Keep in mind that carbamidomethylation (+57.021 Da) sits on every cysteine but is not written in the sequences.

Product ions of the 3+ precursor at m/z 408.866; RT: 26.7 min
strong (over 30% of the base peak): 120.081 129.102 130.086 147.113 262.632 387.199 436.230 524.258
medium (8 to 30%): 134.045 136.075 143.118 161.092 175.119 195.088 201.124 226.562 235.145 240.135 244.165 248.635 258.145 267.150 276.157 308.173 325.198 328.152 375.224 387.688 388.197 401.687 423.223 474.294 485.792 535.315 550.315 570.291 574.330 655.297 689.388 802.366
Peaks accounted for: 129.10 [y1-H2O], 120.08 [imm. F], 524.26 [b4], 147.11 [y1], 130.09 [y1-NH3], 387.20 [b3], 262.63 [b4^2+], 328.15 [b5^2+], 258.15 [y2-H2O], 276.16 [y2], 570.29 [y4], 655.30 [b5], 401.69 [b6^2+], 423.22 [y3], 802.37 [b6]
Top hit: RTEHMFFEK
How sure: confident
Monoisotopic mass: 1223.5757 Da; Explained intensity: 58%; Bonds covered: 6 of 8; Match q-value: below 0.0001; Taxon: Fervidobacterium pennivorans; Measured neutral mass: 1223.576 Da; Specificity: one end was not made by the enzyme; Order not shown by the fragments: R1-E3

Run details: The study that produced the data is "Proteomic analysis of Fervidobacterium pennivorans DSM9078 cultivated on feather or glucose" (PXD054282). Source organism: Fervidobacterium pennivorans DSM 9078. Recorded for this sample: strain: DSM 9078; genome: CP003260. For digestion, trypsin was used. The data come from Orbitrap Exploris 480.